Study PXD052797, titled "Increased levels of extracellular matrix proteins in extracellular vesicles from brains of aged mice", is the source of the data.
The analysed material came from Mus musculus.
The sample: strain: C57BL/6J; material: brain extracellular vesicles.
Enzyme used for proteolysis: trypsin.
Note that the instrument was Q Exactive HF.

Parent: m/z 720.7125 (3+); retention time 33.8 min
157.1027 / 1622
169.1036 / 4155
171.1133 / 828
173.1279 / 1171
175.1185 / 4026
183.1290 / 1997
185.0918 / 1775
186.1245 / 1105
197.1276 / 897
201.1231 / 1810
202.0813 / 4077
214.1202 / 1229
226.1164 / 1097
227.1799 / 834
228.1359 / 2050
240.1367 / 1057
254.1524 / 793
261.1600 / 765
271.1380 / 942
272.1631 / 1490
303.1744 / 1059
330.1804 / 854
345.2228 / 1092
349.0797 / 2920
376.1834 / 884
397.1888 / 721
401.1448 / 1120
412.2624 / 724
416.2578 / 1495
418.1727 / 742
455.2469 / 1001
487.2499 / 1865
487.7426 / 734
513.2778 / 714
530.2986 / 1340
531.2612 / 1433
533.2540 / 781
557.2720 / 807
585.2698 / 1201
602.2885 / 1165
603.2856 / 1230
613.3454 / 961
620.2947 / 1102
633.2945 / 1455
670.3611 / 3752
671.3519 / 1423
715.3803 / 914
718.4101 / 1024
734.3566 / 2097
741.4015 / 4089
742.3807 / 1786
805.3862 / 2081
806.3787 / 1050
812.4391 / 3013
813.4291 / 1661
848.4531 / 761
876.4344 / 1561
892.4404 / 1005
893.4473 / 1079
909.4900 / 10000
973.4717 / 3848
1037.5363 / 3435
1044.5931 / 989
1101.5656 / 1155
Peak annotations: 175.1185 (y1); 202.0813 (b2); 226.1164 (internal GAP); 271.1380 (internal NVG); 345.2228 (y3); 416.2578 (y4); 418.1727 (b4-H2O); 455.2469 (y10-CH4SO 2+); 487.2499 (y10 2+); 513.2778 (y5-NH3); 530.2986 (y5); 531.2612 (b5-H2O); 602.2885 (b6-H2O); 603.2856 (b6-NH3); 620.2947 (b6); 670.3611 (y7-CH4SO); 715.3803 (b7-H2O); 734.3566 (y7); 805.3862 (y8); 876.4344 (y9); 909.4900 (y10-CH4SO); 973.4717 (y10); 1037.5363 (y12-CH4SO); 1101.5656 (y12)
Rank 1: SNFSLAILNVGAPAAGM[+15.9949]NAAVR 0.99
Monoisotopic mass: 2159.1157 Da | Mass error: -0.0 ppm | Share of listed intensity explained: 48% | Bonds covered: 11 of 21 | Protein: ATP-dependent 6-phosphofructokinase, liver type (Pfkl, P12382) | Position in protein: 398-419 | Taxon: Mus musculus | Precursor neutral mass: 2159.116 Da | Residues the ladder does not order: S1-N2, F3-A6, I7-V10, G11-A12, G16-M17, A20-V21